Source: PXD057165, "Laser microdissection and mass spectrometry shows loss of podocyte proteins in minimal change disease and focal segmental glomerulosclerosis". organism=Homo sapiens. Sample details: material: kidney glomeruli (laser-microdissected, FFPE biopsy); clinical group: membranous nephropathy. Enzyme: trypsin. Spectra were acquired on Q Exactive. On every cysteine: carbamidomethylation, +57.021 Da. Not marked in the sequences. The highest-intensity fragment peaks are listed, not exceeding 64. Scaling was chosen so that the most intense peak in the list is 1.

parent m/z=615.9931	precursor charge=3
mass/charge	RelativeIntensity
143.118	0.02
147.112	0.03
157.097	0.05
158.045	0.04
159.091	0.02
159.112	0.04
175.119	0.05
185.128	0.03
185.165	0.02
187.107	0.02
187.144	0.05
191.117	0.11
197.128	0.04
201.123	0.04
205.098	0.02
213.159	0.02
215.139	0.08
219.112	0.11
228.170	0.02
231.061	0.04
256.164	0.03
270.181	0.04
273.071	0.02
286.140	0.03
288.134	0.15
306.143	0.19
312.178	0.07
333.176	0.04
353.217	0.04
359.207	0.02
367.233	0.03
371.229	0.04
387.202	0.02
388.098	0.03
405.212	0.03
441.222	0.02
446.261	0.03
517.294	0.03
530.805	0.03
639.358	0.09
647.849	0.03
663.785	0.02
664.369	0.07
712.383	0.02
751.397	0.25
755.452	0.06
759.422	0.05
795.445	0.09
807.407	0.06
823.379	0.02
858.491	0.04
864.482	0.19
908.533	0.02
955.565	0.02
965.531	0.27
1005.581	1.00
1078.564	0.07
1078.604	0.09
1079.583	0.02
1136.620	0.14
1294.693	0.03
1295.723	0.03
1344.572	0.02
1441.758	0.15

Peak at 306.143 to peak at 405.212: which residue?
Measured gap 99.069 versus residue mass 99.068: a match to valine (V).

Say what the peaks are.
175.119: y1 +R; 312.178: y2 +H; 441.222: y3 +E; 639.358: y5 +VV; 795.445: y6 +K[Formyl]; 908.533: y7 +L; 1005.581: y8 +P; 1136.620: y9 +M; 1294.693: y11 +GT; 647.849: y11++; 1441.758: y12 +F; 219.112: b2 +FA; 306.143: b3 +S; 405.212: b4 +V; 712.383: y12-H2O++; 288.134: b3-H2O; 387.202: b4-H2O; 823.379: b8-H2O; 191.117: a2; 159.112: internal SV-CO; 187.107: internal SV; 205.098: internal FG; 228.170: internal K[Formyl]V-CO; 256.164: internal K[Formyl]V; 270.181: internal LK[Formyl]; 367.233: internal PLK[Formyl]

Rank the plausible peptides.
FASVFGTMPLK[Formyl]VVEHR
Assignment confidence: 90%
Other contenders: none found

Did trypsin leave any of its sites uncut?
There are none.